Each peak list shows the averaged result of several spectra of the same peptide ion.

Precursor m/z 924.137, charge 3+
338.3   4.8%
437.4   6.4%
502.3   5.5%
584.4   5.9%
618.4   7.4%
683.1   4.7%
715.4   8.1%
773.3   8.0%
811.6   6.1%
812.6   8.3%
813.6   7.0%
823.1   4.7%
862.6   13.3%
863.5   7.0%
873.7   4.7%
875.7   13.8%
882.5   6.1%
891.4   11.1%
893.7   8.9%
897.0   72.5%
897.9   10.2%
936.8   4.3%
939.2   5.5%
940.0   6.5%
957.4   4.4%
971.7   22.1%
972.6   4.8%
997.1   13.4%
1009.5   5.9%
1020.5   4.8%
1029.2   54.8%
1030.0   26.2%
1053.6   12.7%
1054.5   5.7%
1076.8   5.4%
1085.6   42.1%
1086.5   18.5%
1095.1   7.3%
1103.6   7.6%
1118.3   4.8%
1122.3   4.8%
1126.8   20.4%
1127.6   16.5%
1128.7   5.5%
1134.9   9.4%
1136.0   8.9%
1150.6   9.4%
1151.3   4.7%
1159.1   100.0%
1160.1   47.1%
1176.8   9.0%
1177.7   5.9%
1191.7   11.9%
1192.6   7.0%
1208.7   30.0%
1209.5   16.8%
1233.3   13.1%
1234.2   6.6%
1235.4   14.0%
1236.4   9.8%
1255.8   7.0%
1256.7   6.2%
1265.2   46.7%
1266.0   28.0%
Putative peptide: QILVFLDAM[Oxidation]VM[Oxidation]NKPEFM[Oxidation]GGVIQNK (99%)
Calculated monoisotopic mass: 2769.3904 Da | Intensity explained: 45% | From protein: Quinone reductase (chrR, P0AGE6) | Residues: 132-155 | Order not shown by the fragments: Q1-I2, F5-L6, A8-K13, P14-E15, F16-M17, G18-V20, N23-K24
Peak labels: 338.3 is b3-NH3 | 502.3 is y4 | 715.4 is y7 | 773.3 is y20 3+ | 811.6 is b7-H2O | 812.6 is b7-NH3 or y14 2+ | 862.6 is y15 2+ or y8 | 882.5 is b8-H2O | 971.7 is y17 2+ | 1009.5 is y9 | 1029.2 is y18 2+ | 1085.6 is y19 2+ or b19 2+ | 1134.9 is b20 2+ | 1159.1 is y20 2+ | 1191.7 is b21 2+ | 1208.7 is y21 2+ | 1235.4 is y11 | 1236.4 is y11 M+1 | 1255.8 is b22 2+ | 1265.2 is y22 2+

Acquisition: The biological material was derived from Escherichia coli. The method of fragmentation was CID. Fragment masses are of low resolution, good to about 0.5 m/z.